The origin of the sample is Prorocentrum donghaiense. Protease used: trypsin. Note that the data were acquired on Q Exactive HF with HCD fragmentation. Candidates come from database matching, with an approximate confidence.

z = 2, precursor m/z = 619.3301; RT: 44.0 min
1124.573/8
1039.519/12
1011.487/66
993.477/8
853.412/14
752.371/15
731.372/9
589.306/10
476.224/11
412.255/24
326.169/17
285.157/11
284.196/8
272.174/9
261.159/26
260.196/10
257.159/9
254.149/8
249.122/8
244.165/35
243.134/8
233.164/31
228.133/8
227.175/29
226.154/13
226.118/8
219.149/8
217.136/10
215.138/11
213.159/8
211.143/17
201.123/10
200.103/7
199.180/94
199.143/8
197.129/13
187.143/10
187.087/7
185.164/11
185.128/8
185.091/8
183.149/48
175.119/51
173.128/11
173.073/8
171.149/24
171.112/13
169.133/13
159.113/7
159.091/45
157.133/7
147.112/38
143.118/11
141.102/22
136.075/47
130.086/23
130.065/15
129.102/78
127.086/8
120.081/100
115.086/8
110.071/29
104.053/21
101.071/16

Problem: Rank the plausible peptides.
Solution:
1. LLGTTYLWDR (confidence 0.99)

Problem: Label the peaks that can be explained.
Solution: 136.075 is imm Y; 159.091 is imm W; 175.119 is y_1; 199.180 is a_2; 227.175 is b_2; 284.196 is b_3; 476.224 is y_3; 589.306 is y_4; 752.371 is y_5; 853.412 is y_6; 993.477 is y_8-H2O; 1011.487 is y_8; 1124.573 is y_9

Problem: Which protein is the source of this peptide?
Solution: Peptidase M16C associated domain-containing protein (PCOR1329_LOCUS52407, A0ABN9UWP6, Prorocentrum cordatum), residues 786 to 795.

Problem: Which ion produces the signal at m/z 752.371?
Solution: The ion observed at m/z 752.371 is y_5. It represents the last 5 residues (YLWDR), charge 1+.